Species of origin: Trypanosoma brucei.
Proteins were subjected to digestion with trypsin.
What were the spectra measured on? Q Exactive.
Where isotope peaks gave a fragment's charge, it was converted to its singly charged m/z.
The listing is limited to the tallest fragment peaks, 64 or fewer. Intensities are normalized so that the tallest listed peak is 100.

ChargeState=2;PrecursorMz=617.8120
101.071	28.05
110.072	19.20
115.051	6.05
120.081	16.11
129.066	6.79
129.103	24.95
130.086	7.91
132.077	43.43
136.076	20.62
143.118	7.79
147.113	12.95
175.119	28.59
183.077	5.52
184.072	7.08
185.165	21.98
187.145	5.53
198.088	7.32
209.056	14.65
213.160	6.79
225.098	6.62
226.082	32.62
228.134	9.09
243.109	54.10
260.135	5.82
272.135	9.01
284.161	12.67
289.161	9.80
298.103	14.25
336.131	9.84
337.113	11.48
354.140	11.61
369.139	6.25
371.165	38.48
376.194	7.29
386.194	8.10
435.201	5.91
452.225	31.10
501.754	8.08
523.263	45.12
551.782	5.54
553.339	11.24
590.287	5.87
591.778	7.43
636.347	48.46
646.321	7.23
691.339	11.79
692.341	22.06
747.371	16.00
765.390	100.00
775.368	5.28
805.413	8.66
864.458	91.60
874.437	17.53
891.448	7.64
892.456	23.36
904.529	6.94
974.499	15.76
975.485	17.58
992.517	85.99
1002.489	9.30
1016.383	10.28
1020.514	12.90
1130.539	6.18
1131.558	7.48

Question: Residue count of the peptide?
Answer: It contains 10 residues.

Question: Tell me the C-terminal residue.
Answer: Residue: arginine (R).

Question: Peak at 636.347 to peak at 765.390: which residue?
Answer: With a residue mass of 129.043, glutamate (E) matches the gap of 129.043.

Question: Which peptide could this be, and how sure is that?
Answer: NQQVELAYNR
How sure: confident, 99%

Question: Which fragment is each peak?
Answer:
- 175.12: y1
- 289.16: y2
- 452.23: y3
- 523.26: y4
- 636.35: y5
- 765.39: y6
- 864.46: y7
- 992.52: y8
- 243.11: b2
- 371.17: b3
- 272.14: y2-NH3
- 435.20: y3-NH3
- 974.50: y8-H2O
- 975.49: y8-NH3
- 551.78: y9-H2O 2+
- 225.10: b2-H2O
- 226.08: b2-NH3
- 354.14: b3-NH3
- 228.13: QV internal
- 101.07: immonium Q
- 136.08: immonium Y

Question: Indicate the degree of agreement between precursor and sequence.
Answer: The calculated m/z equals 617.8124; accordingly, the error equals -0.6 ppm.

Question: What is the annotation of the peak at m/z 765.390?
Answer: m/z 765.390 is assigned as y6, that is, the last 6 residues (ELAYNR), charge 1+.